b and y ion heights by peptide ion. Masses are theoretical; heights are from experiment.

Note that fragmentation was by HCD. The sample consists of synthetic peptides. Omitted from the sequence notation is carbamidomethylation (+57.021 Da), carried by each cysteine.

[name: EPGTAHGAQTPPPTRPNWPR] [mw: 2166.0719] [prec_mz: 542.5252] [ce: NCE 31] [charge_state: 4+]
ProductMz	I(rel)	annotation
175.12	9	y1+
227.10	7	b2+
272.17	1	y2+
284.12	1	b3+
341.85	2	y8+++
374.21	17	y9+++
406.56	38	y10+++
413.23	5	y6++
463.75	3	y7++
512.28	49	y8++
560.80	100	y9++
571.30	2	y15+++
609.33	72	y10++
647.67	5	y18+++
659.85	9	y11++
680.02	2	y19+++
787.91	3	y14++
1023.55	2	y8+

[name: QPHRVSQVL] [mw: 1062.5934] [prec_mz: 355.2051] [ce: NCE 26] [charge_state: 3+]
ProductMz	I(rel)	annotation
132.10	100	y1+
226.12	4	b2+
231.17	7	y2+
353.19	67	b6++
417.22	36	b7++
466.76	5	b8++
618.35	1	b5+
705.38	12	b6+
833.44	22	b7+

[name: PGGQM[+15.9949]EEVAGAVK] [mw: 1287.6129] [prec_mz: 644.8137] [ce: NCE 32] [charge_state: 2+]
ProductMz	I(rel)	annotation
147.11	100	y1+
155.08	46	b2+
212.10	26	b3+
246.18	67	y2+
317.22	14	y3+
340.16	51	b4+
374.24	46	y4+
445.28	61	y5+
475.24	4	y9++
487.20	24	b5+
539.27	6	y10++
544.35	34	y6+
596.29	10	y12++
616.24	22	b6+
673.39	37	y7+
745.28	39	b7+
802.43	50	y8+
844.35	35	b8+
915.39	19	b9+
949.47	46	y9+
972.41	39	b10+
1043.45	59	b11+
1077.52	6	y10+
1134.55	20	y11+
1142.51	18	b12+
1191.57	44	y12+

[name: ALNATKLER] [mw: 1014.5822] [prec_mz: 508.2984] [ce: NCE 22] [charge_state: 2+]
ProductMz	I(rel)	annotation
175.12	17	y1+
185.13	25	b2+
299.17	20	b3+
304.16	8	y2+
359.22	4	y6++
370.21	11	b4+
416.24	100	y7++
417.25	20	y3+
471.26	9	b5+
472.78	22	y8++
545.34	16	y4+
646.39	32	y5+
712.44	4	b7+
717.43	27	y6+
831.47	52	y7+
841.48	11	b8+

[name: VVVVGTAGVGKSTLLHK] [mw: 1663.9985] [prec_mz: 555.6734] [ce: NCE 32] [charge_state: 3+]
ProductMz	I(rel)	annotation
147.11	8	y1+
199.14	70	b2+
284.17	13	y2+
298.21	17	b3+
397.26	3	y3+
442.27	1	y8++
491.81	1	y9++
510.34	1	y4+
520.32	6	y10++
555.84	13	y11++
606.36	9	y12++
634.87	74	y13++
684.40	60	y14++
698.42	5	y6+
733.94	100	y15++
783.47	8	y16++
826.51	2	y7+
883.54	15	y8+
982.60	2	y9+
1039.63	9	y10+
1110.66	4	y11+
1211.71	1	y12+
1268.73	5	y13+

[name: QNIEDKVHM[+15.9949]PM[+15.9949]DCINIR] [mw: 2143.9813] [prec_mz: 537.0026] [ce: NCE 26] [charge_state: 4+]
ProductMz	I(rel)	annotation
175.12	9	y1+
201.63	2	y3++
243.11	4	b2+
258.17	3	y4++
288.20	12	y2+
338.18	6	y5++
356.19	2	b3+
371.18	1	b9+++
395.70	1	y6++
402.25	100	y3+
414.22	2	b7++
452.54	1	b11+++
469.22	2	y7++
482.75	2	b8++
490.88	18	b12+++
515.33	52	y4+
515.92	4	y12+++
517.74	15	y8++
544.23	3	b13+++
554.26	9	y13+++
556.26	2	b9++
591.26	7	y9++
597.27	4	y14+++
600.26	1	b5+
634.97	10	y15+++
659.79	3	y10++
672.98	7	y16+++
675.36	15	y5+
709.32	4	y11++
735.82	17	b12++
773.37	2	y12++
790.39	16	y6+
815.84	8	b13++
830.88	2	y13++
895.41	3	y14++
1034.48	4	y8+

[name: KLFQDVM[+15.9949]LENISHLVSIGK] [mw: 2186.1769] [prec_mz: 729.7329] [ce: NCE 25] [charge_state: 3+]
ProductMz	I(rel)	annotation
147.11	63	y1+
204.13	62	y2+
404.25	52	y4+
420.75	43	y8++
439.73	30	b7++
477.29	32	y9++
503.32	31	y5+
534.31	36	y10++
616.40	35	y6+
617.81	33	b10++
655.38	23	y12++
674.35	41	b11++
728.90	27	y13++
731.41	38	b6+
753.46	45	y7+
835.94	38	y15++
840.49	95	y8+
842.94	63	b14++
878.44	34	b7+
892.47	40	b15++
973.51	100	y17++
991.53	22	b8+
1021.04	34	b18++
1030.05	90	y18++
1234.61	35	b10+
1347.70	22	b11+

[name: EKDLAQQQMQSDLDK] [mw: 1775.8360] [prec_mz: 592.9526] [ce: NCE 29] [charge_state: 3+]
ProductMz	I(rel)	annotation
147.11	15	y1+
258.14	4	b2+
262.14	18	y2+
373.17	5	b3+
375.22	15	y3+
407.21	5	b7++
418.69	5	y7++
486.26	11	b4+
490.25	16	y4+
536.76	5	b9++
557.29	13	b5+
577.28	76	y5+
685.35	16	b6+
705.34	76	y6+
813.41	13	b7+
836.38	100	y7+
941.47	13	b8+
964.44	35	y8+
1072.51	4	b9+
1092.50	16	y9+

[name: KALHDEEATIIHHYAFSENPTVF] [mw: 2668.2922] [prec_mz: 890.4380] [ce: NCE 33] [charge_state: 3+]
ProductMz	I(rel)	annotation
166.09	21	y1+
200.14	3	b2+
265.15	26	y2+
313.22	9	b3+
412.20	3	b7++
447.72	4	b8++
450.28	23	b4+
463.26	22	y4+
498.24	12	b9++
554.79	9	b10++
565.31	20	b5+
577.30	15	y5+
611.33	4	b11++
656.30	6	y11++
679.86	16	b12++
694.35	7	b6+
748.39	36	b13++
781.38	7	y13++
823.39	10	b7+
829.92	34	b14++
865.44	69	b15++
894.43	9	b8+
938.97	51	b16++
982.49	16	b17++
995.48	14	b9+
1047.01	45	b18++
1104.03	100	b19++
1108.56	15	b10+
1221.65	17	b11+
1358.71	10	b12+

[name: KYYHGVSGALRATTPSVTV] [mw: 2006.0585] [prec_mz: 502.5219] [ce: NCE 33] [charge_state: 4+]
ProductMz	I(rel)	annotation
110.07	10	Imm-H
118.09	76	y1+
219.13	100	y2+
292.17	3	b2+
296.65	5	b4++
325.16	9	b5++
374.69	12	b6++
418.21	5	b7++
446.72	2	b8++
455.23	6	b3+
468.92	3	b13+++
502.60	24	b14+++
563.96	6	b16+++
592.29	16	b4+
616.83	3	b11++
630.67	2	b18+++
649.31	6	b5+
702.87	12	b13++
748.38	6	b6+
753.40	64	b14++
801.92	2	b15++
845.44	66	b16++
894.97	8	b17++

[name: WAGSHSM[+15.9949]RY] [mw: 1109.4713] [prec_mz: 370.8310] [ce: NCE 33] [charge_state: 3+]
ProductMz	I(rel)	annotation
182.08	16	y1+
243.11	3	y3++
258.12	4	b2+
270.12	5	b5++
338.18	28	y2+
355.16	57	y5++
398.67	23	y6++
427.18	31	y7++
462.70	33	y8++
465.21	10	b8++
485.22	18	y3+
572.25	100	y4+
709.31	15	y5+
796.34	4	y6+
853.36	4	y7+

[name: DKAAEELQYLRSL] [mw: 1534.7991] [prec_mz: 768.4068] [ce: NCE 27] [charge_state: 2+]
ProductMz	I(rel)	annotation
132.10	2	y1+
219.13	7	y2+
244.13	100	b2+
315.17	83	b3+
375.24	76	y3+
386.20	55	b4+
443.22	2	b8++
488.32	47	y4+
515.25	37	b5+
644.29	26	b6+
646.85	2	y11++
651.38	72	y5+
659.34	67	b11++
702.86	25	b12++
710.89	54	y12++
757.37	31	b7+
779.44	80	y6+
885.43	21	b8+
892.53	59	y7+
1021.57	60	y8+
1048.49	10	b9+
1150.61	58	y9+
1161.58	12	b10+
1221.65	55	y10+
1292.68	30	y11+

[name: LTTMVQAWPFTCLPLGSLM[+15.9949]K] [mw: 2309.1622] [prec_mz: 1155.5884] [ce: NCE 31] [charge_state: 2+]
ProductMz	I(rel)	annotation
447.23	12	b4+
546.30	8	b5+
551.29	10	y5+
674.35	8	b6+
745.39	14	b7+
761.42	47	y7+
874.51	10	y8+
931.47	13	b8+
1034.54	8	y9+
1135.58	9	y10+
1379.71	100	y12+
1565.79	25	y13+